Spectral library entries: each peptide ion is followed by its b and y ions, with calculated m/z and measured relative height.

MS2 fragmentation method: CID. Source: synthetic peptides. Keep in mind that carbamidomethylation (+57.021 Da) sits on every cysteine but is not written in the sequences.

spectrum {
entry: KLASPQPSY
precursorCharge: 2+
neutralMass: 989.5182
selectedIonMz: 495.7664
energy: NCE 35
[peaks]
  182.081=11 y1
  200.631=1 b4++
  242.186=2 b2
  249.158=1 b5++
  269.113=3 y2
  313.187=12 b6++
  313.223=12 b3
  361.713=4 b7++
  366.166=86 y3
  400.255=15 b4
  405.229=12 b8++
  497.308=1 b5
  591.277=17 y5
  625.367=100 b6
  678.309=16 y6
  722.420=1 b7
  749.346=3 y7
  809.452=23 b8
  862.430=1 y8
}

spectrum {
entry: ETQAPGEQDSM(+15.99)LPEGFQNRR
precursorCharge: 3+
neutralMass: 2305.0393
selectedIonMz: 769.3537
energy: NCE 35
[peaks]
  223.135=1 y3++
  231.098=1 b2
  287.164=1 y4++
  331.220=1 y2
  359.156=1 b3
  360.699=1 y5++
  389.209=1 y6++
  430.193=3 b4
  445.263=1 y3
  502.257=4 y8++
  527.246=1 b5
  558.799=2 y9++
  573.322=1 y4
  584.267=1 b6
  632.317=1 y10++
  675.833=3 y11++
  713.310=1 b7
  720.390=2 y5
  733.346=4 y12++
  777.411=1 y6
  797.376=3 y13++
  861.897=2 y14++
  906.454=1 y7
  938.934=100 y16++
  956.396=1 b9
  974.453=13 y17++
  1003.507=1 y8
  1038.482=2 y18++
  1089.006=2 y19++
  1116.591=1 y9
  1190.463=1 b11
  1263.626=1 y10
  1303.547=1 b12
  1350.658=1 y11
}

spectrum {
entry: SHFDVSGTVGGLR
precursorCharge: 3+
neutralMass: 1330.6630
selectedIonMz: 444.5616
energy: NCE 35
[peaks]
  173.116=1 y3++
  175.119=1 y1
  225.098=7 b2
  244.100=1 b4++
  251.161=6 y5++
  288.203=1 y2
  293.635=1 b5++
  301.685=1 y6++
  330.195=4 y7++
  337.151=3 b6++
  345.224=15 y3
  365.661=1 b7++
  372.167=1 b3
  373.711=3 y8++
  402.246=100 y4
  416.185=29 b8++
  465.719=96 b9++
  487.194=3 b4
  494.230=29 b10++
  501.314=10 y5
  522.741=1 b11++
  554.293=2 y11++
  579.283=1 b12++
  586.262=7 b5
  602.362=1 y6
  659.383=1 y7
  673.294=7 b6
  730.315=2 b7
  746.416=1 y8
  831.363=6 b8
  930.432=1 b9
}

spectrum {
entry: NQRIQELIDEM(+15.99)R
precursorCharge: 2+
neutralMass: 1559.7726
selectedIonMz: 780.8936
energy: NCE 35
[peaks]
  243.109=1 b2
  322.154=9 y2
  385.201=1 b6++
  396.700=1 y6++
  399.210=3 b3
  441.743=1 b7++
  451.197=34 y3
  461.221=2 y7++
  498.285=2 b8++
  512.294=3 b4
  525.250=1 y8++
  555.799=3 b9++
  566.224=5 y4
  620.320=3 b10++
  640.353=6 b5
  679.308=4 y5
  693.838=3 b11++
  769.395=17 b6
  792.392=8 y6
  882.479=3 b7
  921.435=3 y7
  995.563=11 b8
  1049.493=5 y8
  1110.590=100 b9
  1162.577=5 y9
  1239.633=37 b10
  1318.678=1 y10
  1386.668=4 b11
}

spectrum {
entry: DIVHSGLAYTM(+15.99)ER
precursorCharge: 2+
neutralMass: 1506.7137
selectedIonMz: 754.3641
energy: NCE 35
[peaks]
  229.118=1 b2
  304.162=1 y2
  305.153=1 b6++
  328.187=1 b3
  393.676=1 y6++
  397.214=1 b8++
  451.197=2 y3
  465.246=15 b4
  522.245=1 y9++
  552.245=25 y4
  552.278=25 b5
  590.774=62 y10++
  609.299=5 b6
  640.309=23 y11++
  667.308=1 b12++
  696.851=10 y12++
  715.308=21 y5
  722.383=100 b7
  786.345=24 y6
  793.420=14 b8
  899.429=9 y7
  956.451=48 y8
  956.484=48 b9
  1043.483=52 y9
  1057.531=2 b10
  1180.542=15 y10
  1204.567=1 b11
  1279.610=2 y11
  1333.609=3 b12
}

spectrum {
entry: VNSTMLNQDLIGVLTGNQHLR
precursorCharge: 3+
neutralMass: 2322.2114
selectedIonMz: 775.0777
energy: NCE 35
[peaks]
  277.164=1 y4++
  288.203=4 y2
  301.151=3 b3
  362.696=3 y6++
  402.198=3 b4
  413.220=8 y7++
  425.262=4 y3
  469.762=11 y8++
  519.296=2 y9++
  533.239=4 b5
  547.807=7 y10++
  553.320=4 y4
  604.349=5 y11++
  646.323=5 b6
  667.363=6 y5
  718.404=14 y13++
  724.385=11 y6
  760.366=11 b7
  782.434=4 y14++
  825.433=10 y7
  839.455=53 y15++
  888.424=2 b8
  895.997=67 y16++
  938.517=28 y8
  961.517=63 y17++
  1003.451=7 b9
  1012.041=53 y18++
  1018.515=2 b19++
  1037.585=7 y9
  1055.557=100 y19++
  1075.057=11 b20++
  1094.607=5 y10
  1112.579=3 y20++
  1116.535=1 b10
  1207.691=2 y11
  1229.620=1 b11
  1286.641=1 b12
  1320.775=1 y12
  1385.709=3 b13
  1599.841=1 b15
}

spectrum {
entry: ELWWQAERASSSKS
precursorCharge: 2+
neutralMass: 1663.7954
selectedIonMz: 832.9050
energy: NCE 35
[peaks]
  234.145=1 y2
  243.134=1 b2
  321.177=1 y3
  408.209=3 y4
  426.215=2 y8++
  429.213=6 b3
  495.241=5 y5
  550.270=4 b8++
  566.278=7 y6
  615.293=11 b4
  618.802=7 y11++
  629.304=7 b10++
  711.842=14 y12++
  716.336=5 b12++
  722.379=11 y7
  743.351=27 b5
  768.384=16 y13++
  780.384=16 b13++
  814.388=100 b6
  851.422=6 y8
  922.459=14 y9
  943.431=2 b7
  1050.517=13 y10
  1099.532=10 b8
  1170.569=9 b9
  1236.597=12 y11
  1257.601=11 b10
  1344.633=10 b11
  1422.676=1 y12
  1431.665=13 b12
  1559.760=1 b13
}

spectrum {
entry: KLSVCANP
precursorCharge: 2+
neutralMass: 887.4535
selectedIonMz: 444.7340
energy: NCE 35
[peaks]
  230.114=9 y2
  242.186=25 b2
  301.151=10 y3
  329.218=100 b3
  330.181=21 b6++
  387.202=73 b7++
  428.287=49 b4
  461.181=10 y4
  560.250=18 y5
  588.317=12 b5
  647.282=53 y6
  659.354=24 b6
  760.366=22 y7
  773.397=62 b7
}

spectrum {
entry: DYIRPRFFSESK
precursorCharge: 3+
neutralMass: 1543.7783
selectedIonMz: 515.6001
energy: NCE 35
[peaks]
  147.113=1 y1
  182.097=1 y3++
  234.145=23 y2
  274.645=1 b4++
  279.098=1 b2
  299.148=1 y5++
  323.171=1 b5++
  372.682=1 y6++
  392.182=1 b3
  401.222=3 b6++
  450.219=1 y4
  474.756=1 b7++
  499.259=4 y8++
  548.283=3 b4
  548.290=3 b8++
  591.806=6 b9++
  597.288=1 y5
  633.851=2 y10++
  645.336=1 b5
  656.328=100 b10++
  699.844=30 b11++
  715.383=1 y11++
  744.356=1 y6
  801.437=1 b6
  900.457=1 y7
  1311.648=1 b10
}

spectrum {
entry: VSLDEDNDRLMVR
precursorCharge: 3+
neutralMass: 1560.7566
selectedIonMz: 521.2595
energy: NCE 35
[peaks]
  175.119=2 y1
  187.108=6 b2
  203.118=1 y3++
  274.187=1 y2
  300.192=3 b3
  405.228=1 y3
  415.219=2 b4
  452.245=3 y7++
  509.759=11 y8++
  544.261=1 b5
  574.280=8 y9++
  579.275=1 b10++
  631.793=29 y10++
  644.796=1 b11++
  659.288=2 b6
  674.413=3 y5
  688.335=100 y11++
  694.330=1 b12++
  731.851=31 y12++
  773.331=1 b7
  789.440=1 y6
  888.358=1 b8
  903.483=1 y7
  1044.459=1 b9
  1157.543=1 b10
}

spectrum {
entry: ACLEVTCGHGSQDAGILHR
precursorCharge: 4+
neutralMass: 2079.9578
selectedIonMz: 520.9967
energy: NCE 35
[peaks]
  175.119=3 y1
  180.120=1 y4+++
  199.127=1 y5+++
  213.135=2 y3++
  232.075=38 b2
  261.149=1 y7+++
  269.677=1 y4++
  298.187=5 y5++
  312.178=9 y2
  333.706=15 y6++
  345.159=14 b3
  351.853=1 y10+++
  391.219=2 y7++
  397.539=2 y11+++
  416.546=2 y12+++
  425.262=16 y3
  455.249=1 y8++
  469.890=10 y13+++
  474.202=9 b4
  498.765=6 y9++
  503.572=89 y14+++
  514.718=13 b9++
  527.275=1 y10++
  536.595=53 y15+++
  538.346=4 y4
  543.229=1 b10++
  579.609=100 y16+++
  586.745=2 b11++
  595.367=16 y5
  624.316=6 y12++
  636.289=3 b18+++
  650.774=3 b12++
  666.405=4 y6
  670.648=12 y18+++
  674.318=3 b6
  704.331=8 y13++
  708.288=18 b13++
  743.806=2 b14++
  754.855=24 y14++
  772.317=11 b15++
  781.432=4 y7
  804.389=28 y15++
  828.859=3 b16++
  834.348=1 b7
  868.910=3 y16++
  891.370=1 b8
  909.490=1 y8
  925.452=1 y17++
  953.930=1 b18++
  1028.429=1 b9
  1053.544=1 y10
  1172.482=1 b11
  1190.603=1 y11
}

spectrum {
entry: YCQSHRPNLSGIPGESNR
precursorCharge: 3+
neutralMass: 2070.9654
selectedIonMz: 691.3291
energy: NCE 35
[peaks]
  253.122=1 y4++
  289.162=1 y2
  324.101=5 b2
  330.159=11 y6++
  338.629=2 b5++
  376.194=7 y3
  415.212=6 y8++
  452.160=3 b3
  458.728=3 y9++
  465.206=1 b7++
  505.237=5 y4
  515.270=3 y10++
  522.227=4 b8++
  539.192=3 b4
  562.258=10 y5
  572.291=1 y11++
  578.769=16 b9++
  620.818=7 y12++
  622.285=9 b10++
  650.796=24 b11++
  659.311=100 y6
  676.251=9 b5
  698.868=7 y13++
  707.338=32 b12++
  755.865=4 b13++
  767.398=11 y14++
  772.395=4 y7
  784.375=1 b14++
  810.914=23 y15++
  829.416=12 y8
  832.352=11 b6
  848.897=5 b15++
  874.943=34 y16++
  892.413=1 b16++
  916.448=10 y9
  929.405=4 b7
  1029.532=1 y10
  1043.448=1 b8
  1143.575=1 y11
  1156.532=2 b9
  1240.628=1 y12
  1243.564=1 b10
  1300.585=1 b11
  1396.729=1 y13
  1413.669=5 b12
  1510.722=1 b13
  1567.743=1 b14
}

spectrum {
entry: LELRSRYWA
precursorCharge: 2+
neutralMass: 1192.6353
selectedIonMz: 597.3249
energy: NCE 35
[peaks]
  243.134=2 b2
  276.134=1 y2
  298.153=1 y4++
  300.179=1 b5++
  356.218=1 b3
  378.230=5 b6++
  419.720=1 y6++
  439.198=1 y3
  459.761=3 b7++
  476.262=100 y7++
  512.319=2 b4
  540.783=1 y8++
  552.801=4 b8++
  599.351=1 b5
  682.331=6 y5
  755.452=1 b6
  838.432=1 y6
  918.516=1 b7
  951.516=1 y7
  1080.558=1 y8
}